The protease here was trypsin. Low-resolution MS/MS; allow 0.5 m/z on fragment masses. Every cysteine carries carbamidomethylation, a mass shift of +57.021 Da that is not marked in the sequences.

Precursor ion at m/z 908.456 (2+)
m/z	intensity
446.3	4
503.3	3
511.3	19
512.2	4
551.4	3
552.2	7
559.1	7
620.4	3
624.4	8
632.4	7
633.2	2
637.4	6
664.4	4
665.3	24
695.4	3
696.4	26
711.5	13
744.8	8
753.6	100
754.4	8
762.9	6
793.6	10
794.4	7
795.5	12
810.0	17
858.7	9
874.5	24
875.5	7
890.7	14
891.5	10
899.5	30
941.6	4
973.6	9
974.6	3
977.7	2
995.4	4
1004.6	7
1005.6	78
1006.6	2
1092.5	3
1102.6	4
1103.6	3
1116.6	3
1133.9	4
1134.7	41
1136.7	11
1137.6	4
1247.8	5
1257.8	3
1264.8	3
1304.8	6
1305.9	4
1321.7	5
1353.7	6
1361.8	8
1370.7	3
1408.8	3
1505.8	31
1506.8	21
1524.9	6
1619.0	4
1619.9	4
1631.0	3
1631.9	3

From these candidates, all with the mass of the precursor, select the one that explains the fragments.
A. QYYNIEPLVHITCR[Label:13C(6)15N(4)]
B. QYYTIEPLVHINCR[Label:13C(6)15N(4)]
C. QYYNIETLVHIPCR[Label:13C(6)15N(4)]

(A)
How many b and y ions does each candidate match? 15 for A, 4 for B and 9 for C.

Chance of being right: 0.99
Peak labels: 446.3 = y3, 696.4 = y5, 795.5 = y6, 1005.6 = y8, 503.3 = y8++, 1134.7 = y9, 1247.8 = y10, 624.4 = y10++, 1361.8 = y11, 1524.9 = y12, 1370.7 = b11, 1116.6 = y9-H2O, 551.4 = b4-H2O, 552.2 = b4-NH3, 664.4 = b5-H2O, 665.3 = b5-NH3, 891.5 = b7-NH3, 1004.6 = b8-NH3, 1102.6 = b9-H2O, 1353.7 = b11-NH3, 899.5 = p-H2O++, 1006.6 = y8 isotope